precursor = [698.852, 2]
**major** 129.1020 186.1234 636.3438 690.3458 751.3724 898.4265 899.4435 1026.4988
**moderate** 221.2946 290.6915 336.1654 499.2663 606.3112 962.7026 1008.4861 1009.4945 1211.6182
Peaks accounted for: 1026.4988 is y8, 898.4265 is y7, 636.3438 is y5, 751.3724 is y6, 186.1234 is internal GK, 690.3458 is p-NH3(2+), 1211.6182 is y10, 1008.4861 is y8-H2O, 606.3112 is y10(2+), 499.2663 is b5
Sequence: ANGKQFDGLQYR - fairly high
PTMs: none
Elemental formula: C61H93N19O19
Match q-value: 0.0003
Protein match: Pyruvate:ferredoxin oxidoreductase (nifJ, A0A4P9C5U9)
Residues the ladder does not order: A1-N2, G3-K4, G8-R12

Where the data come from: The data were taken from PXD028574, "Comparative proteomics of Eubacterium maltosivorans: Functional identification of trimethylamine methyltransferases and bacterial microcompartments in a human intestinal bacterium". Species: Eubacterium maltosivorans. Sample details: material: cells; medium: basal medium with 2.5 g/L peptone and 2.5 g/L yeast extract; treatment: carnitine; dose: 20 mM; time: late exponential phase. Protein cleavage by trypsin. Note that the data were acquired on Orbitrap Exploris 480 with HCD fragmentation.